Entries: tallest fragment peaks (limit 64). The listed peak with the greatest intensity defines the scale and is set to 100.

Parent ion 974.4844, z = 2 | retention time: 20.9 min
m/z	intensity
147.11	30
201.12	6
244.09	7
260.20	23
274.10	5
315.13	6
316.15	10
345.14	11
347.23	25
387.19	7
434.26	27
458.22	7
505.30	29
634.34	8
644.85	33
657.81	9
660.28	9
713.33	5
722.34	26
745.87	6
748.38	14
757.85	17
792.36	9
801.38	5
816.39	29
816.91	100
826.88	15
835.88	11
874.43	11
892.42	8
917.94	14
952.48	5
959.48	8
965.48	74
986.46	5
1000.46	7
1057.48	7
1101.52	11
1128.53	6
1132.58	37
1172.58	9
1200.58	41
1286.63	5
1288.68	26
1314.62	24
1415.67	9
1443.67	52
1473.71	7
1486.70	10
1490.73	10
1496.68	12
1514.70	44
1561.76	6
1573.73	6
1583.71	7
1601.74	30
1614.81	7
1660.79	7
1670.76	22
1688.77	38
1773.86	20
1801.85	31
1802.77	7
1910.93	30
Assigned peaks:
b2: 201.12
internal NE: 244.09
y2: 260.20
internal SDA: 274.10
internal NEA: 315.13
b3: 316.15
internal SDAA: 345.14
y3: 347.23
b4: 387.19
y4: 434.26
b5: 458.22
y5: 505.30
y6: 634.34
y12²⁺: 644.85
b13²⁺: 657.81
b7: 660.28
b14-H2O²⁺: 713.33
b14²⁺: 722.34
y14²⁺: 745.87
y7: 748.38
b15²⁺: 757.85
b16-H2O²⁺: 792.36
b8: 816.39
y16²⁺: 816.91
b17-H2O²⁺: 835.88
y17²⁺: 874.43
b18-H2O²⁺: 892.42
y18²⁺: 917.94
p-H2O²⁺: 965.48
b10: 1000.46
b11: 1101.52
y11: 1132.58
b12: 1200.58
a13: 1286.63
y12: 1288.68
b13: 1314.62
a14: 1415.67
b14: 1443.67
y14-NH3: 1473.71
a15: 1486.70
y14: 1490.73
b15: 1514.70
b16-H2O: 1583.71
b16: 1601.74
y16-H2O: 1614.81
b17-H2O: 1670.76
b17: 1688.77
a18: 1773.86
b18: 1801.85
Proposed peptide: ISDAASDRPSTVNEASSIK (0.99)
Molecular formula: C79H134N24O33; Calculated monoisotopic mass: 1946.9545 Da; Precursor mass error: -0.1 ppm; Bond coverage: 16 of 18; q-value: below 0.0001; Measured neutral mass: 1946.954 Da; Stretches of unproven order: S6-D7, P9-S10

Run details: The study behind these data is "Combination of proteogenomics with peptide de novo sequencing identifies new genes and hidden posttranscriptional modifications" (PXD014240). The sample was taken from Sordaria macrospora. Sample details: strain: R19027 (wild type); genotype: wild type; genome: PRJNA391581; material: mycelium; time: 7 days; medium: BMM liquid medium; method: trypsin digestion, pH 8. Protease used: trypsin.